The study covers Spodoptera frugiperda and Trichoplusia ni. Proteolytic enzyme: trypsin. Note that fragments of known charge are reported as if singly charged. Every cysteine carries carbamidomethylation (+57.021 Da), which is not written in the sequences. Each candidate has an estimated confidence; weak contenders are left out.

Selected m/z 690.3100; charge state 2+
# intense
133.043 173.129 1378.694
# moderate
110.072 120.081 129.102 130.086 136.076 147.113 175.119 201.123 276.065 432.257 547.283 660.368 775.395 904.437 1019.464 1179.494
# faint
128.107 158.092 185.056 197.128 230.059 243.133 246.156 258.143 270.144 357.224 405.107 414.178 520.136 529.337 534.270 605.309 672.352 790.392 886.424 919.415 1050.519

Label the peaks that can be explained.
173.129 a2; 133.043 immonium C(cam); 1179.494 y10; 432.257 y4; 175.119 y1; 1019.464 y9; 904.437 y8; 660.368 y6; 775.395 y7; 547.283 y5; 276.065 int CD; 201.123 b2; 246.156 y2; 158.092 y1-NH3; 405.107 int CDE; 886.424 y8-H2O; 520.136 int CDED; 258.143 int SVA

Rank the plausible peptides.
1) SICDEDLDSVAR [0.99]

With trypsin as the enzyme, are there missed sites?
Zero.

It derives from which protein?
phosphatidylinositol-3,5-bisphosphate 3-phosphatase (LOC118274483, A0A2H1V9A1, Spodoptera frugiperda), residues 268 to 279.

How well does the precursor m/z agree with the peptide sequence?
With a calculated m/z of 690.3090, the error comes to +1.4 ppm.